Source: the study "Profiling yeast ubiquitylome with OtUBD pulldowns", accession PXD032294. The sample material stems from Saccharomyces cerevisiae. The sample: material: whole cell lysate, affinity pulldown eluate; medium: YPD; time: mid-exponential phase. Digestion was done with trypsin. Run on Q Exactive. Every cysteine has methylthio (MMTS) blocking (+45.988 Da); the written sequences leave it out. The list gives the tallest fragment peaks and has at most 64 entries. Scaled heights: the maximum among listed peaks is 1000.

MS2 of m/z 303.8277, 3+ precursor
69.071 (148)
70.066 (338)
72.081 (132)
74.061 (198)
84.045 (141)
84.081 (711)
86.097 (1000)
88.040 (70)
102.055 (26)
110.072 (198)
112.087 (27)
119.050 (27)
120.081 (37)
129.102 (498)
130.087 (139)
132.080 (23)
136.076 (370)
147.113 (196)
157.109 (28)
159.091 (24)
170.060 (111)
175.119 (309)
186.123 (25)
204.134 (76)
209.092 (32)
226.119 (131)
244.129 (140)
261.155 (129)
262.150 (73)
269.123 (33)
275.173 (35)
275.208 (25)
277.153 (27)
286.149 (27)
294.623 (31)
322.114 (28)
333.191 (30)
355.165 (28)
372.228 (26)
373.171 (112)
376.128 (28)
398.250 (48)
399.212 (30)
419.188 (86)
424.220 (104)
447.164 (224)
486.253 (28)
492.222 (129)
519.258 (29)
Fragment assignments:
y1++: 74.061
immonium E-H2O: 84.045
immonium K-NH3: 84.081
immonium L/I: 86.097
a1: 88.040
immonium E: 102.055
y1-H2O: 129.102
y1-NH3: 130.087
immonium Y: 136.076
y1: 147.113
b2-H2O: 226.119
b2: 244.129
y2: 261.155
internal-IY: 277.153
b3-H2O: 355.165
b3: 373.171
y3: 424.220
b4: 486.253
Best candidate: DKEIYNK [high, 98%]
Chemical formula: C40H64N10O14